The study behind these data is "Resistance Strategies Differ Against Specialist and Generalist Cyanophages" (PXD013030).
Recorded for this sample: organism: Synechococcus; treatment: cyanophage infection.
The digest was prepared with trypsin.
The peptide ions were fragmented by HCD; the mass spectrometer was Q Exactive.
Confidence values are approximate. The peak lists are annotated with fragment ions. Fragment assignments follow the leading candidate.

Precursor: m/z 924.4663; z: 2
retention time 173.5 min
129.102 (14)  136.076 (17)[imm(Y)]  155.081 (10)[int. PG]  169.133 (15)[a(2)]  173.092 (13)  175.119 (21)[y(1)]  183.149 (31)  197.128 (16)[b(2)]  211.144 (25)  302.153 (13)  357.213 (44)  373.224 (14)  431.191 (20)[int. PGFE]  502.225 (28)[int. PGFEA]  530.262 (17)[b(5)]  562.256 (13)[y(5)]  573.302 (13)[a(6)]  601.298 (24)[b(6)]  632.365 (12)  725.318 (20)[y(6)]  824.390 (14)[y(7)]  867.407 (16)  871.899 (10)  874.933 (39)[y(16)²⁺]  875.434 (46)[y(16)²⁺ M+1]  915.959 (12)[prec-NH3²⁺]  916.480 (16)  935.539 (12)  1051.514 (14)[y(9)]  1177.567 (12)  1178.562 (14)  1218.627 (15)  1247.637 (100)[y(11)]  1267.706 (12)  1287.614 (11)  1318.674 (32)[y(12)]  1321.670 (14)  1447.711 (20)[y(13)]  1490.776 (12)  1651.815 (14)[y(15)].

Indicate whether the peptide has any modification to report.
No.

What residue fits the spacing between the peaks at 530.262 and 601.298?
Observed difference: 71.036. Matching residue: alanine (A). Residue mass: 71.037.

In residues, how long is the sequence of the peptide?
Peptide length = 17 residues.

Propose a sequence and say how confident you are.
VPGFEAPVNLVYSEGNR 99%

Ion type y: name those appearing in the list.
y1, y5, y6, y7, y9, y11, y12, y13, y15 and y16.

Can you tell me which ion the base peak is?
Peak at m/z 1247.637, assigned y(11): the last 11 residues (PVNLVYSEGNR), charge 1+.